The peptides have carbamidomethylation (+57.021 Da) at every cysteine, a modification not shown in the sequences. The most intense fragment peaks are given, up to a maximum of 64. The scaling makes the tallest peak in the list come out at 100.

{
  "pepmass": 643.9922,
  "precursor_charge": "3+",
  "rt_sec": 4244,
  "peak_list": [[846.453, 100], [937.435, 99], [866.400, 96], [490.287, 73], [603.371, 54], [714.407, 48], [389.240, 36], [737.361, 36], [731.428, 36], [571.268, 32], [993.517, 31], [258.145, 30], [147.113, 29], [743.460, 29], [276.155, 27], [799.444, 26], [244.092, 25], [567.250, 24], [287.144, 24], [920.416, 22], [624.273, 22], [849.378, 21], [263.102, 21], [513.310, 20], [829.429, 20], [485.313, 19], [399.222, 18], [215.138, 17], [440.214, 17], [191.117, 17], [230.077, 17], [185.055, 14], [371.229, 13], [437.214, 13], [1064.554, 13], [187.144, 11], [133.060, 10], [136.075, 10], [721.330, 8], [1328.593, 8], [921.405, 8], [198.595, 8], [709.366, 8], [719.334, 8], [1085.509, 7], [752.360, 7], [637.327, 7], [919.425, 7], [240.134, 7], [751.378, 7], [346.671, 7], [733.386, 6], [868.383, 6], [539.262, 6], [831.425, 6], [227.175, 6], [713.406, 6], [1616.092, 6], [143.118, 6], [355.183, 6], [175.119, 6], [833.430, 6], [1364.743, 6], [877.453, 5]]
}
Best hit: DNSLHGLEAFDQLTLEK 99%
PTMs: none; Elemental formula: C84H132N22O30; Error: +3.5 ppm; Explained intensity: 71%; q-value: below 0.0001; From protein: MEK1 (mek1, A0A8S8ZES9)
Fragment annotation:
y1	147.113
int LT-CO	187.144
int LT	215.138
b2	230.077
int DQ	244.092
y2-H2O	258.145
int FD	263.102
y2	276.155
y3-H2O	371.229
y3	389.240
int HGLE	437.214
y4	490.287
b5	567.250
y5	603.371
b6	624.273
a7	709.366
y6-NH3	714.407
y6	731.428
b7	737.361
y7-NH3	829.429
y7	846.453
b8-NH3	849.378
b8	866.400
b9-H2O	919.425
b9-NH3	920.416
b9	937.435
y8	993.517
y9	1064.554

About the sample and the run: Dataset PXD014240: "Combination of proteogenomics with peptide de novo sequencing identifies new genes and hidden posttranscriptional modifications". Sample origin: Sordaria macrospora. The sample: strain: R19027 (wild type); genotype: wild type; genome: PRJNA391581; material: mycelium; time: 7 days; medium: BMM liquid medium; method: trypsin digestion, pH 8. Proteins were subjected to digestion with trypsin.